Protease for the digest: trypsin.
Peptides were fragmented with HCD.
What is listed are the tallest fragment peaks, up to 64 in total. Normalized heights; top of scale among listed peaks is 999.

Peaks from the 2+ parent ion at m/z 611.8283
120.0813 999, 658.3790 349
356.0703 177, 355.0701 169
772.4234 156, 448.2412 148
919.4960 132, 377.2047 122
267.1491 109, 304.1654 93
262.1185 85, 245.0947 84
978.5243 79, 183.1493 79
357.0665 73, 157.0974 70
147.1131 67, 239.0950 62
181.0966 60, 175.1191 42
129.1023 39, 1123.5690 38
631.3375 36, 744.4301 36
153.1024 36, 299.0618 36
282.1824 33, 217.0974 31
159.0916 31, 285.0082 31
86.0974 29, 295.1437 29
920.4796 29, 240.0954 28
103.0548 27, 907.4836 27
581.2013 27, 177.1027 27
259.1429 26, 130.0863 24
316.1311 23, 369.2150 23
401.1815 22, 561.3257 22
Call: VGFFNPIASE[+14.0157]K (very likely)
PTMs: methylation on E10
Error: +2.2 ppm
Intensity explained: 65%
Cleavages seen: 8 of 10
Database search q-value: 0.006
Precursor neutral mass: 1221.642 Da
Residues the ladder does not order: V1-G2, S9-E10
Peak labels:
ion	m/z
y1	147.11
y3	377.20
y4	448.24
y5	561.33
y6	658.38
y7	772.42
y8	919.50
b2	157.10
b3	304.17
y1-NH3	130.09
a2	129.10
internal FN	262.12
internal FF-CO	267.15
internal PIA	282.18
internal FF	295.14
internal PIAS	369.22
immonium L/I	86.10
immonium F	120.08